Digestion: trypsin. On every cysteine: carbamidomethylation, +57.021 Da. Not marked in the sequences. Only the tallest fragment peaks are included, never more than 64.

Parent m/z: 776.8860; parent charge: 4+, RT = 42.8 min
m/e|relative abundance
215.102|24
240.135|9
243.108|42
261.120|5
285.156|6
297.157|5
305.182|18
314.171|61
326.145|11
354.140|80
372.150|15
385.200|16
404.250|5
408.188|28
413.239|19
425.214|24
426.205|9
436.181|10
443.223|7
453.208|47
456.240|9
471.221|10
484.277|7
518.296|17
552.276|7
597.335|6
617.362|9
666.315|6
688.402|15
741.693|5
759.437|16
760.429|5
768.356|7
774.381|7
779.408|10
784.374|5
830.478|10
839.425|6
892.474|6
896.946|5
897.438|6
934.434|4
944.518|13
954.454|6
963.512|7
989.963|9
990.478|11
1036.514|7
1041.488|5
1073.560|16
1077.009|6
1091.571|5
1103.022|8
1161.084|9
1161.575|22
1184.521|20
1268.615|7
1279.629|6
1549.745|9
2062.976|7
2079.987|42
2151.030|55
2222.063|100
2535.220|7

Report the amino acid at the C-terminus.
Lysine, i.e. K.

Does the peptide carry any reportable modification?
No, there is none to report.

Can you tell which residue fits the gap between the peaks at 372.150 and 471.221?
The difference is 99.071, which corresponds to valine (V), residue mass 99.068.

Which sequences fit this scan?
EGGQVVDVVAATADDKTCSKENAAAVNVTGK
ID confidence: confident

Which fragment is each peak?
305.182 [y3]; 404.250 [y4]; 518.296 [y5]; 617.362 [y6]; 688.402 [y7]; 759.437 [y8]; 830.478 [y9]; 944.518 [y10]; 1073.560 [y11]; 1549.745 [y15]; 839.425 [y16²⁺]; 896.946 [y17²⁺]; 954.454 [y18²⁺]; 989.963 [y19²⁺]; 2079.987 [y20]; 2151.030 [y21]; 2222.063 [y22]; 1161.084 [y23²⁺]; 774.381 [y23³⁺]; 2535.220 [y25]; 372.150 [b4]; 471.221 [b5]; 784.374 [b8]; 2062.976 [y20-NH3]; 1103.022 [y22-NH3²⁺]; 354.140 [b4-H2O]; 453.208 [b5-H2O]; 552.276 [b6-H2O]; 443.223 [a5]; 215.102 [internal VD]; 243.108 [internal GGQ]; 285.156 [internal GQV]; 314.171 [internal VVD]; 413.239 [internal VVDV]

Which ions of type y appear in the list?
y3, y4, y5, y6, y7, y8, y9, y10, y11, y15, y16, y17, y18, y19, y20, y21, y22, y23 and y25.